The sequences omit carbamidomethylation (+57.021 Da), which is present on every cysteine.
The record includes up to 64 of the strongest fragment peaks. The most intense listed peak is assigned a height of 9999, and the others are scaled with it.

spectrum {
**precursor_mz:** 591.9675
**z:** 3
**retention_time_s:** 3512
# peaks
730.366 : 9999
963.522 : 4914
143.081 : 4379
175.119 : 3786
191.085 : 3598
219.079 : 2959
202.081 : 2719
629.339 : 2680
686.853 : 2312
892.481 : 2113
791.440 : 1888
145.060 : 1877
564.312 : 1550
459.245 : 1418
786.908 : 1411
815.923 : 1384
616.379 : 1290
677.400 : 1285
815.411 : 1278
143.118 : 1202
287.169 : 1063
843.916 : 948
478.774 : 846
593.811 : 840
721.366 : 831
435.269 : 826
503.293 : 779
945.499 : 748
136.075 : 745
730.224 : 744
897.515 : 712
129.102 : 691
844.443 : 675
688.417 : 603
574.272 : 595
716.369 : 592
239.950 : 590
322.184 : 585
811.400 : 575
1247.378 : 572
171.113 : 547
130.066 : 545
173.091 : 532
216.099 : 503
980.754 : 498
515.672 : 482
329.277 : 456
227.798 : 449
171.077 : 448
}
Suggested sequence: SGGLSDATEILRDFHR
Certainty: very high
PTMs: none
Calculated monoisotopic mass: 1772.8806 Da
Precursor error: +0.1 ppm
Bonds covered: 11 of 15
From protein: PH domain-containing protein (ASPBRDRAFT_53404, A0A1L9UNP8)
Observed mass: 1772.881 Da
Stretches of unproven order: L4-S5, T8-E9, F14-H15
Assignments: 143.118 is internal-GL-CO; 145.060 is b2; 171.113 is internal-GL; 173.091 is internal-AT; 175.119 is y1; 202.081 is b3; 459.245 is y3; 478.774 is y7++; 574.272 is y4; 593.811 is y9++; 629.339 is y10++; 686.853 is y11++; 721.366 is y12-H2O++; 730.366 is y5; 786.908 is y13++; 815.411 is y14++; 843.916 is y15++

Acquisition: The sample was prepared from Aspergillus brasiliensis CBS 101740. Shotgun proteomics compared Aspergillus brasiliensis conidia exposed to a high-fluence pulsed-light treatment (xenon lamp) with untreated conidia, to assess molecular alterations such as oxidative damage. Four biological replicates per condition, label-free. Conditions of this sample: strain: CBS 101740; material: conidia; treatment: untreated control; dose: 0 J/cm2. Proteolysis: trypsin. Which instrument? Q Exactive HF.